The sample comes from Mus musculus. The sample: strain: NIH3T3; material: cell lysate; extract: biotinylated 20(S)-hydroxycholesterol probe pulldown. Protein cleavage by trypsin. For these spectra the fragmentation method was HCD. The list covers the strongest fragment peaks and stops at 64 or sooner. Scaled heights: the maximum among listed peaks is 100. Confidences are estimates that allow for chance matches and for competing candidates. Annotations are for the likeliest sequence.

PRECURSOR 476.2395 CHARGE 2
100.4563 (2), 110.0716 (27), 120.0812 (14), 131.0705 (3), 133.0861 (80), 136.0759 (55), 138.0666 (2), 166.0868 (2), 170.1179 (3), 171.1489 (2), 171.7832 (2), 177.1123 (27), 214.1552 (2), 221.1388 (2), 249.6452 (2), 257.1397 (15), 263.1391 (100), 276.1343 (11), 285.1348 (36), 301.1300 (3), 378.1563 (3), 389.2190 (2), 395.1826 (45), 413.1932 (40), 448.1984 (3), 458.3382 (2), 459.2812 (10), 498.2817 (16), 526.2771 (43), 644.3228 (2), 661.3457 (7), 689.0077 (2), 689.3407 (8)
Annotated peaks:
110.07: imm H
120.08: imm F
136.08: imm Y
166.09: y1
257.14: a2
263.14: y2
276.13: int. FQ
285.13: b2
389.22: int. FQI
395.18: b3-H2O
413.19: b3
498.28: a4
526.28: b4
661.35: a5
689.34: b5
Top hit: HFQIYPF (0.95)
Monoisotopic mass: 950.4650 Da; Precursor mass error: -0.6 ppm; Cleavages seen: 5 of 6; Organism: Mus musculus; Termini: one end was not made by the enzyme; Stretches of unproven order: H1-F2